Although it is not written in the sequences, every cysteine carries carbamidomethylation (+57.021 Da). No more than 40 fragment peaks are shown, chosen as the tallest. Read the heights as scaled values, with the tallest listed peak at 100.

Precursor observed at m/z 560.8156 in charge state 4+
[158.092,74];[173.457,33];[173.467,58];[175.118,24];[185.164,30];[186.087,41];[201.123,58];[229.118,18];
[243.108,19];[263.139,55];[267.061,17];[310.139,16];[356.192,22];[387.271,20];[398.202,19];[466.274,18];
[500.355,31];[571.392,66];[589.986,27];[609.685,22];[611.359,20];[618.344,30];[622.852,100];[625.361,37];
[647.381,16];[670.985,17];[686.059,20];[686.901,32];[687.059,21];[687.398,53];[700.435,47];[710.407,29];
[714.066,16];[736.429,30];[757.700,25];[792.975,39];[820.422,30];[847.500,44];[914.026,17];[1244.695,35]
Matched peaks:
mz,ion
175.118,y(1) +R
387.271,y(3) +VL
500.355,y(4) +L
571.392,y(5) +A
700.435,y(6) +E
847.500,y(7) +F
1244.695,y(11)
622.852,y(11) 2+
686.901,y(12) 2+ +K
736.429,y(13) 2+ +V
792.975,y(14) 2+ +L
914.026,y(16) 2+ +NQ
609.685,y(16) 3+
647.381,y(17) 3+ +L
186.087,b(2) +NA
158.092,a(2)
201.123,DL-CO internal
229.118,DL internal
243.108,NQ internal
356.192,LNQ internal
398.202,KPGD internal
687.398,y(12) 2+ isotope
Top hit: NADLNQLVKPGDKFEALVLR
Estimated probability: 99%
Mods: none; Mass error: +0.4 ppm; Observed mass: 2239.233 Da

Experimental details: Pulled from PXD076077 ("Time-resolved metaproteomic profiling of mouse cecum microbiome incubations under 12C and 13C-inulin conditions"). Cecal microbial cells incubated anaerobically at 37 °C in 10-fold diluted Gifu medium with 4 g/l inulin or U-13C-inulin; proteins trypsin-digested; label-free DDA LC-MS/MS on Orbitrap Fusion. Protease: trypsin. Mass spectrometer: Orbitrap Fusion. Fragmentation method: HCD.